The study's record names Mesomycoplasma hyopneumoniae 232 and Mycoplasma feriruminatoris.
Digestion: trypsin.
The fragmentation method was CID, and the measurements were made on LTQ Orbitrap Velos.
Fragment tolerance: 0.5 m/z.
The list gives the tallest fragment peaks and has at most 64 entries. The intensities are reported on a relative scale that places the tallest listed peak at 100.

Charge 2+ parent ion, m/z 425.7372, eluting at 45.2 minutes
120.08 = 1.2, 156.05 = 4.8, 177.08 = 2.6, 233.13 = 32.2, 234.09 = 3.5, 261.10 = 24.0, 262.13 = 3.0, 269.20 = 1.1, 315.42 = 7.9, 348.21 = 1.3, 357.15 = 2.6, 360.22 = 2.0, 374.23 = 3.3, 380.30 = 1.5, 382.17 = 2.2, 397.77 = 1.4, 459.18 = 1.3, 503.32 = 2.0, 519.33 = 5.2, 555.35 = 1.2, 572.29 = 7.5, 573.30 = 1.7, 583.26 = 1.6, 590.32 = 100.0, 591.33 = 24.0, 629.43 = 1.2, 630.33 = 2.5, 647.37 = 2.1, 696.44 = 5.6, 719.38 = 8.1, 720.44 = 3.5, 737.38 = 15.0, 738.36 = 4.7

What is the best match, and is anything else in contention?
IFSELNK
Reliability: 99%
Lower-ranked matches: nothing close

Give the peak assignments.
120.08 = F immonium | 233.13 = a2 | 261.10 = y2 or b2 | 348.21 = b3 | 357.15 = y3-NH3 | 360.22 = y6-H2O(2+) | 374.23 = y3 | 459.18 = b4-H2O | 590.32 = y5 | 591.33 = y5 M+1 | 719.38 = y6-H2O | 737.38 = y6 | 738.36 = y6 M+1

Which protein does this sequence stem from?
P146 adhesin like-protein, p97 paralog (p146, Q5ZZM3, Mesomycoplasma hyopneumoniae), residues 916 to 922.

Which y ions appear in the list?
y3, y5 and y6.

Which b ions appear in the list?
b3.